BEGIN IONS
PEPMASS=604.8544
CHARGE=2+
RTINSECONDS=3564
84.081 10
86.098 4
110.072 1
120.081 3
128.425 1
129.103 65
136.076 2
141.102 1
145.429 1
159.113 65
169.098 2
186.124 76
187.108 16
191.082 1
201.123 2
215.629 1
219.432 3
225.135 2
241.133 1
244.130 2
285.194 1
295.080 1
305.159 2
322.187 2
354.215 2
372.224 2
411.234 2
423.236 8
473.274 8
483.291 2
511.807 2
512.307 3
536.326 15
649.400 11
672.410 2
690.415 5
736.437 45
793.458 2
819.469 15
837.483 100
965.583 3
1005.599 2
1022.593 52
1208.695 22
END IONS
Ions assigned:
immonium K-NH3 84.081
immonium L/I 86.098
immonium F 120.081
a2 159.113
b2-H2O 169.098
internal GK 186.124
b2 187.108
internal SL 201.123
b3 244.130
internal VGK 285.194
y2-NH3 305.159
y2 322.187
b4-H2O 354.215
b4 372.224
y3 423.236
b5 473.274
y8²⁺ 483.291
y9²⁺ 511.807
y4 536.326
y5 649.400
y6 736.437
y7-H2O 819.469
y7 837.483
y8 965.583
y9 1022.593
p 1208.695
Shortlist:
#1 SVGKTSLITRF | 0.99
Chemical formula: C54H93N15O16
Monoisotopic mass: 1207.6925 Da
Intensity explained: 83%
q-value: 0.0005
Observed mass: 1207.694 Da
Residues the ladder does not order: S1-V2, R10-F11

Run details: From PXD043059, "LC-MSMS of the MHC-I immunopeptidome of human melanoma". Species of origin: Homo sapiens. Experimental condition: extract: MHC class I immunoprecipitated peptides. Enzyme field: none; sample not digested. Measurements were performed with orbitrap as the instrument.